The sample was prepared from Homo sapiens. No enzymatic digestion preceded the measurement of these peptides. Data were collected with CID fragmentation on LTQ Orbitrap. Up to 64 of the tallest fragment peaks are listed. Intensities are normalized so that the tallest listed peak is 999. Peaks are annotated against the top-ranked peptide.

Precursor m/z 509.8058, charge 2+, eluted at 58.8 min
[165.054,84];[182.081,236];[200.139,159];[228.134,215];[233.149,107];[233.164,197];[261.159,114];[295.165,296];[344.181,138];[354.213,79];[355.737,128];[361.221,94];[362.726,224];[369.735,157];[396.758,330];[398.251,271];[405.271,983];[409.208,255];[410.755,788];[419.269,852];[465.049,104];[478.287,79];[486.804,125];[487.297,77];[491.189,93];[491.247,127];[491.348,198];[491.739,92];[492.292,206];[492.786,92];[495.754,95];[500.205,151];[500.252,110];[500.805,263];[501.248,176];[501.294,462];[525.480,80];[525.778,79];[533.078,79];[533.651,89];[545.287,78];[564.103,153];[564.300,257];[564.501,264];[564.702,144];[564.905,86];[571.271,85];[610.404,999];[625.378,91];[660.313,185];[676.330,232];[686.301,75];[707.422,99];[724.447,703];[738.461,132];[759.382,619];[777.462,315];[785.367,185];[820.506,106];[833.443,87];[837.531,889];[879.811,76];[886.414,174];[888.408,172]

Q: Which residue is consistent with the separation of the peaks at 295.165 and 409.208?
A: Here the gap is 114.043, a match for asparagine (N) with its residue mass of 114.043.

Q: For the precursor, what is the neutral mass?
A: Mass (neutral) 1017.597 Da, computed as (m/z − 1.00728) × 2.

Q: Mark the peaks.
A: 182.081 y1, 200.139 int NL-CO, 228.134 int NL, 295.165 y2, 354.213 b6-NH3(2+), 362.726 b6(2+), 398.251 b3, 409.208 y3, 410.755 b7-NH3(2+), 419.269 b7(2+), 491.247 y4-NH3, 500.805 prec-H2O(2+), 501.294 prec-NH3(2+), 610.404 b5, 707.422 b6-NH3, 724.447 b6, 777.462 y6, 820.506 b7-NH3, 837.531 b7

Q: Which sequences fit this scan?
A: LQRLVNLY - very strong, 99%

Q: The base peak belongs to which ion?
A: At m/z 610.404 the ion is b5, which denotes the first 5 residues (LQRLV), charge 1+.

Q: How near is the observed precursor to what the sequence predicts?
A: The error is -0.1 ppm relative to the theoretical m/z of 509.8058.